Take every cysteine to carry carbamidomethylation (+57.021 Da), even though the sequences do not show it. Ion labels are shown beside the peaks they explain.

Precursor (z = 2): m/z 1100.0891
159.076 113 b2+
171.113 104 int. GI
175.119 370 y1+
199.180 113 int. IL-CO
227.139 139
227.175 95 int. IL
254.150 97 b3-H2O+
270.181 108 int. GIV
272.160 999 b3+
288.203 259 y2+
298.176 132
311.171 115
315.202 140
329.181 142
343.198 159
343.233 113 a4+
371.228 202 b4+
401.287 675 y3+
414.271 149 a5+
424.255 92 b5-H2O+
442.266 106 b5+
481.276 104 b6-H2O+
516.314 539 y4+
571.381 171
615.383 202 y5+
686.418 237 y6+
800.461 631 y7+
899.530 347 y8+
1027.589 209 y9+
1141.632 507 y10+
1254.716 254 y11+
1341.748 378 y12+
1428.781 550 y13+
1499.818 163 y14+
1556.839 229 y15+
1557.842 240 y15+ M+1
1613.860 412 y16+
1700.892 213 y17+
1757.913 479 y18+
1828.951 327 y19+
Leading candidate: TGIVAGSGGASSLNQVNAVDILR - 99%
Molecular formula: C92H159N29O33; Monoisotopic mass: 2198.1655 Da; Intensity explained: 91%; Bonds covered: 21 of 22; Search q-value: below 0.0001; Organism: Aliivibrio salmonicida; Precursor neutral mass: 2198.164 Da

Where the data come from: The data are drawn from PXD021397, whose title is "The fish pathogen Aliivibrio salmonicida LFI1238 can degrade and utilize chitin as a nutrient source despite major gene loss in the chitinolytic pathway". The biological material was derived from Aliivibrio salmonicida LFI1238. The sample: strain: LFI1238; medium: minimal medium with 1% beta-chitin as sole carbon source; time: mid-exponential phase. Proteins were cut into peptides with trypsin. Mass spectrometer: Q Exactive. Fragmentation method: HCD.